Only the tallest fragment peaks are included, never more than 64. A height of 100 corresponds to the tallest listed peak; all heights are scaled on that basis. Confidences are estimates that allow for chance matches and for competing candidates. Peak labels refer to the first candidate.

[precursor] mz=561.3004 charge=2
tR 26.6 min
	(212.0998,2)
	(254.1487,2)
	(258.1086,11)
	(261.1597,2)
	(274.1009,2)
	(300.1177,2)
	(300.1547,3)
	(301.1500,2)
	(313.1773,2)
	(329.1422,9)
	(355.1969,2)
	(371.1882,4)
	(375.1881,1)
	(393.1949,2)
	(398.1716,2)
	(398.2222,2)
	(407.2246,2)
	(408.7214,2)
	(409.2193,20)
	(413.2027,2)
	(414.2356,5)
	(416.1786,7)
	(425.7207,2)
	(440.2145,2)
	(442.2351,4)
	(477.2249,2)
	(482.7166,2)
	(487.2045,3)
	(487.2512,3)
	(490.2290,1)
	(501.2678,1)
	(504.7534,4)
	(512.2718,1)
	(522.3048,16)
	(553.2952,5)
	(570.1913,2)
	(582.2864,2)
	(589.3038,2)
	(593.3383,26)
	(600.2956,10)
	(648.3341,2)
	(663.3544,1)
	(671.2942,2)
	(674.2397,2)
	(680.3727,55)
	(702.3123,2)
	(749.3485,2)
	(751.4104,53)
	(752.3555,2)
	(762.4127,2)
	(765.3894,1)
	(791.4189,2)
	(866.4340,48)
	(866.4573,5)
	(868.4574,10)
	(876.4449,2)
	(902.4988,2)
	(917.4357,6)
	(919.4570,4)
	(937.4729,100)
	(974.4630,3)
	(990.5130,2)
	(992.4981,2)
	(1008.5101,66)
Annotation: y3 (409.2193), y4 (522.3048), y5 (593.3383), y6 (680.3727), y7 (751.4104), y8 (866.4340), y9 (937.4729), y10 (1008.5101), y10++ (504.7534), b4 (371.1882), b5 (442.2351), b7 (600.2956), b9 (876.4449), y6-NH3 (663.3544), y9-H2O (919.4570), y10-H2O (990.5130), b7-H2O (582.2864), a5 (414.2356), AAD internal (258.1086), DAS internal (274.1009)
Candidates, best first:
  IAADASALYAR, 99%
Mods: none
Formula: C49H80N14O16
Calculated mass: 1120.5877 Da
Explained intensity: 79%
Cleavages seen: 9 of 10
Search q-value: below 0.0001
Protein match: NAD(P) transhydrogenase subunit alpha part 1 (CCNA_03414, A0A0H3CC88)
Protein positions: 326-336
Order not fixed by the main ion series: A10-R11

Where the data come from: Source organism: Caulobacter vibrioides NA1000. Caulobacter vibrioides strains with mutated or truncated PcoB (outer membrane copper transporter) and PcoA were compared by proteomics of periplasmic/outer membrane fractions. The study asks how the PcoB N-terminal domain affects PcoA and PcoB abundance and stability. Conditions of this sample: strain: NA1000; medium: PYE. Digestion enzyme: trypsin. Data were collected on timsTOF Pro.